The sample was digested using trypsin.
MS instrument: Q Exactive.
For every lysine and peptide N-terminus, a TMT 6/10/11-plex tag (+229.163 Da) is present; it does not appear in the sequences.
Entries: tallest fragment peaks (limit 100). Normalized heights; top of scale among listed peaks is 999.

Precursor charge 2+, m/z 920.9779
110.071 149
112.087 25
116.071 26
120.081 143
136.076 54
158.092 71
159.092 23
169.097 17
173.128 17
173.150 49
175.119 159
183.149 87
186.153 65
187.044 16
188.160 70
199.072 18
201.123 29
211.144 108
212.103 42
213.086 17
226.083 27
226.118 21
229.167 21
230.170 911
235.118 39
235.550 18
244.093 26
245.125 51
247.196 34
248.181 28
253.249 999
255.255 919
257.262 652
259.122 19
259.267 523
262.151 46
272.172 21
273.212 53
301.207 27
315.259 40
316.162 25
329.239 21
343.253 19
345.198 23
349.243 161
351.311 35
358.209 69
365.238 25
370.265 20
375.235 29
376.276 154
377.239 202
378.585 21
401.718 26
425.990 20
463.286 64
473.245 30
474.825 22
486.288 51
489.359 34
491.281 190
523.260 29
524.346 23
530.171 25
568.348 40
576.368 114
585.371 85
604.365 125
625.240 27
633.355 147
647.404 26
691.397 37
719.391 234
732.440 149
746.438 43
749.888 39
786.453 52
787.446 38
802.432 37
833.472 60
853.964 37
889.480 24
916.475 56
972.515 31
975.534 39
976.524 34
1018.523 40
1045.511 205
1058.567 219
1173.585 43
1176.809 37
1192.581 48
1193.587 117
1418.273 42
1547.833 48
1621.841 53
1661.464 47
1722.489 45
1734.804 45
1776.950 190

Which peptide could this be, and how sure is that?
FNIDM[Oxidation]NEFPILSR
Assignment confidence: 99%

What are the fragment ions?
cleaved tag = 230.170; b4 = 719.391; y9-CH4SO = 1058.567; b7-CH4SO = 1045.511; b1 = 377.239; b2 = 491.281; a1 = 349.243; y1 = 175.119; y6 = 732.440; F immonium = 120.081; b3 = 604.365; a3 = 576.368; y5 = 585.371; y1-NH3 = 158.092; y3-NH3 = 358.209; a2 = 463.286; b6-CH4SO = 916.475; y2-NH3 = 245.125; b8-CH4SO = 1192.581; y2 = 262.151; y10-CH4SO = 1173.585; y5-NH3 = 568.348; y8 = 975.534; b5-CH4SO = 802.432; a4 = 691.397; y3 = 375.235; R-NH3 immonium = 112.087

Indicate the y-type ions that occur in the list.
y1, y2, y3, y5, y6 and y8.

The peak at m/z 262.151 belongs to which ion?
Peak at m/z 262.151, assigned y2: the last 2 residues (SR), charge 1+.

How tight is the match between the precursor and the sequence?
Compared with the calculated m/z (920.9769), the error amounts to +1.1 ppm.

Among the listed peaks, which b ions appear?
b1, b2, b3 and b4.